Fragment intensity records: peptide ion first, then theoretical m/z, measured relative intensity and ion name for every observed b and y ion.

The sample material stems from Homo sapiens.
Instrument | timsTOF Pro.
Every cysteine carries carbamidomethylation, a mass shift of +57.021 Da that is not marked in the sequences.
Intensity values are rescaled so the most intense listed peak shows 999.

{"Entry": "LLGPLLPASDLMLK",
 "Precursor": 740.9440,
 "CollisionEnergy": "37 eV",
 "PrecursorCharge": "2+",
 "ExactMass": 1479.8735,
 "mz": [227.175,260.197,284.197,381.250,391.237,494.334,504.321,607.418,619.348,706.380,777.417,874.470,987.554,1090.651,1100.638,1197.691,1221.691,1254.713],
 "h": [234,75,210,236,138,395,226,338,96,167,136,999,175,92,81,79,87,67],
 "label": ["b2","y2","b3","b4","y3","b5","y4","b6","y5","y6","y7","y8","y9","b11","y10","y11","b12","y12"]}

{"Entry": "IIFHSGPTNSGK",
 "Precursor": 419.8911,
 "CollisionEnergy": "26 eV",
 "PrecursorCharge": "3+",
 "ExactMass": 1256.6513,
 "mz": [291.166,374.185,405.209,442.715,506.257,511.303,516.249,572.791,603.310,655.356,660.331,747.363,884.422],
 "h": [712,82,237,999,491,82,573,328,729,90,631,925,82],
 "label": ["y3","y8++","y4","y9++","y5","b4","y10++","y11++","y6","b6","y7","y8","y9"]}

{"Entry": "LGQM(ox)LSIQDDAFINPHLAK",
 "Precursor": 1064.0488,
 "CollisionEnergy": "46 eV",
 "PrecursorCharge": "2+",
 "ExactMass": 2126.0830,
 "mz": [299.171,331.234,446.207,468.293,559.291,565.346,646.323,679.389,759.407,792.473,887.466,939.541,1002.492,1010.578,1117.519,1125.605,1188.557,1240.632,1335.625,1368.691,1448.709,1568.807,1681.891],
 "h": [671,365,620,999,416,598,642,751,219,554,299,474,197,80,357,168,153,211,226,481,379,284,87],
 "label": ["b3","y3","b4","y4","b5","y5","b6","y6","b7","y7","b8","y8","b9","y9","b10","y10","b11","y11","b12","y12","b13","y14","y15"]}

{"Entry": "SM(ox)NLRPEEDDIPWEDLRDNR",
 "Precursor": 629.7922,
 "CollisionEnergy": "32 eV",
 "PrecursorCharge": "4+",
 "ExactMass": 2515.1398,
 "mz": [235.075,289.162,309.655,337.191,349.118,459.225,462.202,487.224,544.737,552.265,600.791,602.251,618.303,657.333,673.374,714.847,715.356,772.360,836.882,844.398,901.403,949.929,1088.468,1203.495,1316.579],
 "h": [91,424,741,999,363,605,409,598,726,916,681,325,538,394,76,704,356,272,515,166,348,568,91,500,76],
 "label": ["b2","y2","b5++","y5++","b3","y7++","b4","b8++","b9++","y8++","y9++","b10++","b5","y10++","y5","y11++","b6","y12++","y13++","b7","y14++","y15++","b9","b10","b11"]}

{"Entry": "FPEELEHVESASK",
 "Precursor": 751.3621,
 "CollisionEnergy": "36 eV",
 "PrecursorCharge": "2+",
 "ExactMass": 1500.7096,
 "mz": [234.145,245.128,374.171,392.214,503.214,521.257,616.298,620.325,745.340,757.384,882.399,886.427,981.468,999.511,1110.510,1128.553,1197.542,1257.596,1268.579,1355.611],
 "h": [743,999,801,604,174,987,267,116,651,453,349,116,511,627,279,604,116,128,906,139],
 "label": ["y2","b2","b3","y4","b4","y5","b5","y6","b6","y7","b7","y8","b8","y9","b9","y10","b10","y11","b11","b12"]}

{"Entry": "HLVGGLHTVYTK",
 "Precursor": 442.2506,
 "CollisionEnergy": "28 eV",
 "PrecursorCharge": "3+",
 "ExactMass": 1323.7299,
 "mz": [251.150,350.219,357.706,407.240,408.230,411.224,459.756,464.262,510.292,577.346,594.343,611.340,748.399,975.526,1074.594],
 "h": [555,385,522,333,875,999,405,529,758,398,405,405,65,320,202],
 "label": ["b2","b3","b7++","b4","b8++","y3","y8++","b5","y4","b6","y11++","y5","y6","y9","y10"]}

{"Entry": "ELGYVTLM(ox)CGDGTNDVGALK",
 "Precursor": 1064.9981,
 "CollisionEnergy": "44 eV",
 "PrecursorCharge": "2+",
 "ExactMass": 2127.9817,
 "mz": [243.134,260.197,300.155,331.234,388.255,463.219,487.324,562.287,602.351,663.335,716.394,776.419,874.463,923.454,989.490,1046.511,1083.485,1206.542,1255.533,1353.577,1466.661,1567.709],
 "h": [219,946,543,421,833,981,535,587,324,999,526,368,570,517,482,210,342,324,596,105,105,88],
 "label": ["b2","y2","b3","y3","y4","b4","y5","b5","y6","b6","y7","b7","y9","b8","y10","y11","b9","y12","b11","y13","y14","y15"]}

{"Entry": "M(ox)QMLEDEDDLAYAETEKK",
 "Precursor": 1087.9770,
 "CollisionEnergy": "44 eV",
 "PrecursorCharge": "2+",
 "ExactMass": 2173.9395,
 "mz": [275.208,276.101,404.250,407.142,505.298,520.226,634.341,649.268,705.378,868.441,939.478,1123.392,1236.476,1282.616],
 "h": [597,999,166,624,736,777,347,430,153,139,333,305,333,541],
 "label": ["y2","b2","y3","b3","y4","b4","y5","b5","y6","y7","y8","b9","b10","y11"]}

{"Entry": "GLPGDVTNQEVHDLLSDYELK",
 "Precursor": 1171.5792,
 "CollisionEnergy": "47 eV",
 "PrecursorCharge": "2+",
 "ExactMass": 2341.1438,
 "mz": [260.197,539.282,552.303,640.330,667.330,754.362,754.373,867.446,882.432,980.530,1011.474,1095.557,1110.543,1232.616,1362.628],
 "h": [728,395,687,458,416,395,728,239,510,489,239,406,999,260,572],
 "label": ["y2","b6","y4","b7","y5","y6","b8","y7","b9","y8","b10","y9","b11","y10","b13"]}

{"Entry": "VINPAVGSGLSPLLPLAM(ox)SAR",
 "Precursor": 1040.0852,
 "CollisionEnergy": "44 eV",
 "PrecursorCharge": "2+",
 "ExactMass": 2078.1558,
 "mz": [246.156,327.203,424.255,480.223,495.293,551.261,594.361,651.382,738.414,761.397,795.436,874.482,908.520,995.552,1084.618,1171.650,1284.734,1318.773,1341.756,1428.788,1485.809],
 "h": [562,822,229,645,989,229,947,500,593,999,541,541,531,135,125,780,281,479,541,229,125],
 "label": ["y2","b3","b4","y4","b5","y5","b6","b7","b8","y7","b9","y8","b10","b11","y10","y11","y12","b14","y13","y14","y15"]}

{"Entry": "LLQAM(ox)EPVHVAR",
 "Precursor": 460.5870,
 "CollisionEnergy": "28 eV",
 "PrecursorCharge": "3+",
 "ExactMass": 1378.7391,
 "mz": [241.645,291.180,339.706,345.224,355.234,482.283,513.263,581.352,633.835,678.405,807.447,954.483,1025.520],
 "h": [623,597,731,597,510,979,456,74,221,999,610,583,161],
 "label": ["y4++","y5++","y6++","y3","b3","y4","y9++","y5","y11++","y6","y7","y8","y9"]}

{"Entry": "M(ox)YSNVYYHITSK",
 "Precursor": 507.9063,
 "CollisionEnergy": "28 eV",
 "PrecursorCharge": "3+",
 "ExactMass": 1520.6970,
 "mz": [234.145,293.171,311.106,335.193,374.703,448.277,456.235,505.769,512.181,585.336,606.306,611.249,688.303,748.399,774.313,911.462,1010.531,1124.573,1211.605],
 "h": [263,403,338,999,378,661,457,398,343,964,323,452,194,666,119,104,199,55,333],
 "label": ["y2","y5++","b2","y3","y6++","y4","y7++","y8++","b4","y5","y10++","b5","b11++","y6","b6","y7","y8","y9","y10"]}